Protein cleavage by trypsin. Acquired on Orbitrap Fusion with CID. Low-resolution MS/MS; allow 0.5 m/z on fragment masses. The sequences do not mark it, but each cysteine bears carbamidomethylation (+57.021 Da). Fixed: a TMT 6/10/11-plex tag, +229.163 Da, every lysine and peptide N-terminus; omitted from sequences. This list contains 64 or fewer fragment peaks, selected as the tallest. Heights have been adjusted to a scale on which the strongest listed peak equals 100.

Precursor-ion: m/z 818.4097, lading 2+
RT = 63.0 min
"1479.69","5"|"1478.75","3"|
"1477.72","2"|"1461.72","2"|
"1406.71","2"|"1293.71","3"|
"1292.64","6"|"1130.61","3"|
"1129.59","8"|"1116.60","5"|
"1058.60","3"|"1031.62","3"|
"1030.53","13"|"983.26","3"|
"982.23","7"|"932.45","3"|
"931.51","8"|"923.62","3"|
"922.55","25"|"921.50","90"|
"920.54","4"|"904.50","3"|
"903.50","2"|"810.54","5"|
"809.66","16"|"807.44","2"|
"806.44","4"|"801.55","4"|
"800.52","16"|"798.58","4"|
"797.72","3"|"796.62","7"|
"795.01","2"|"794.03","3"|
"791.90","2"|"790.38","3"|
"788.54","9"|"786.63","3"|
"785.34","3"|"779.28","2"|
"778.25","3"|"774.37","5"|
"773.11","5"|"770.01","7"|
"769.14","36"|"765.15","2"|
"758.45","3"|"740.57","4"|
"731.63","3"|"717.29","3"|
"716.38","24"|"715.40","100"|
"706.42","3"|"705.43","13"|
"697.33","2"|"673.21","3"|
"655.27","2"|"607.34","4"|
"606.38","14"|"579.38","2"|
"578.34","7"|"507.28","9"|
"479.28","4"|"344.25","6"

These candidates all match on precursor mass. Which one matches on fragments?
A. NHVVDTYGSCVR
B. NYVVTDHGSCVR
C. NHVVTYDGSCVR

Select B (NYVVTDHGSCVR).

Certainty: 0.99
Peak annotations: 344.25 (b1), 479.28 (a2), 507.28 (b2), 606.38 (b3), 607.34 (b3+i), 697.33 (y6-18), 705.43 (b4), 706.42 (b4+i), 715.40 (y6), 716.38 (y6+i), 788.54 (b5-18), 806.44 (b5), 809.66 (prec-18^2), 903.50 (b6-18), 904.50 (b6-17), 921.50 (b6), 922.55 (b6+i), 931.51 (y8), 932.45 (y8+i), 1030.53 (y9), 1031.62 (y9+i), 1058.60 (b7), 1129.59 (y10), 1130.61 (y10+i), 1292.64 (y11), 1293.71 (y11+i), 1461.72 (b11)